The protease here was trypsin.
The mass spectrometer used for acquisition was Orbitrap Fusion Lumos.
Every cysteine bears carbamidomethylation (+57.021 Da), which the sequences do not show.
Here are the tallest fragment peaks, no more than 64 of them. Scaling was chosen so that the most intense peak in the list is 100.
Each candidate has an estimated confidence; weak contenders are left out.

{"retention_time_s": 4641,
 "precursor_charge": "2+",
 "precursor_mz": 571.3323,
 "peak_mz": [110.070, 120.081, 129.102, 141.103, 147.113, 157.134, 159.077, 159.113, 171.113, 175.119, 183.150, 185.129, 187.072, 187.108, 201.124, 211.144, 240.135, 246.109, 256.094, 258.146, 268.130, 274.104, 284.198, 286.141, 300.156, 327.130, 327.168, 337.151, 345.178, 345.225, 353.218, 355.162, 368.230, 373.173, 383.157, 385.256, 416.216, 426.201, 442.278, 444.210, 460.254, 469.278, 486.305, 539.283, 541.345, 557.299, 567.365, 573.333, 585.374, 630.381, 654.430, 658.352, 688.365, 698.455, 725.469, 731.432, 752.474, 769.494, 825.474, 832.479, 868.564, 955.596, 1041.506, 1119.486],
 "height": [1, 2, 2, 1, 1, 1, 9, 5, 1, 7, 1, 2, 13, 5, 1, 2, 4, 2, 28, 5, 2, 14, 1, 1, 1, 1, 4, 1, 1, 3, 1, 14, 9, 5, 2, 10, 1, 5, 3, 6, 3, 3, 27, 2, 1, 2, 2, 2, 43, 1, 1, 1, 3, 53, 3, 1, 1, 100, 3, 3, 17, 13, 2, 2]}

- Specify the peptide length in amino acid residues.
  Length: 11 residues.

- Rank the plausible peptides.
  DASVALVTPLR
Certainty: 0.99
Alternatives: none

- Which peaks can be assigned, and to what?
  y(7) = 769.49; y(6) = 698.46; y(5) = 585.37; b(3)-H2O = 256.09; y(4) = 486.31; y(8) = 868.56; b(3) = 274.10; b(4)-H2O = 355.16; b(2) = 187.07; y(9) = 955.60; y(3) = 385.26; a(2) = 159.08; y(3)-NH3 = 368.23; y(1) = 175.12; b(5) = 444.21; internal SV-CO = 159.11; b(4) = 373.17; internal SV = 187.11; b(5)-H2O = 426.20; internal ASV = 258.15; internal ASV-H2O = 240.14; y(4)-NH3 = 469.28; a(3) = 246.11; b(6)-H2O = 539.28; internal AL = 185.13; b(6) = 557.30; y(5)-H2O = 567.37; internal PL = 211.14; internal VA = 171.11; y(7)-NH3 = 752.47; internal AL-CO = 157.13; a(4) = 345.18; a(5) = 416.22; internal PL-CO = 183.15; internal VT = 201.12; internal VAL = 284.20

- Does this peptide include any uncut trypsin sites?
  No, none.

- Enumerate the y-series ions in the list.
  y1, y3, y4, y5, y6, y7, y8 and y9.